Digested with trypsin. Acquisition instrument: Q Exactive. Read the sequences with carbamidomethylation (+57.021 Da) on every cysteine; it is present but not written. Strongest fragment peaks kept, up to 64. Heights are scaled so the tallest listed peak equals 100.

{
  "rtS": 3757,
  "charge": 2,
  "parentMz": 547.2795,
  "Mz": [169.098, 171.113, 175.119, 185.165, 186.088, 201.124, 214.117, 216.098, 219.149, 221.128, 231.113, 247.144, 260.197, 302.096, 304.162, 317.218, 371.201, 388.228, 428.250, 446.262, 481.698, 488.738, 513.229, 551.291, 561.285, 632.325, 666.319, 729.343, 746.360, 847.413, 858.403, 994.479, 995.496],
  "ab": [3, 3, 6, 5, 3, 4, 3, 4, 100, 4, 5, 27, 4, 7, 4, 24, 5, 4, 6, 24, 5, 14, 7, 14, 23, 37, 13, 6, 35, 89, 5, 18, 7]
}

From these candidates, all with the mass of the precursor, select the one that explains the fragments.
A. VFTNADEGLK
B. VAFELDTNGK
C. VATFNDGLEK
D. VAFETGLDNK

A fits best.

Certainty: 99%
Peaks accounted for: 260.197: y2, 317.218: y3, 446.262: y4, 561.285: y5, 632.325: y6, 746.360: y7, 847.413: y8, 994.479: y9, 247.144: b2, 428.250: y4-H2O, 729.343: y7-NH3, 488.738: y9-H2O++, 219.149: a2, 171.113: internal GL, 186.088: internal NA, 216.098: internal TN, 302.096: internal DEG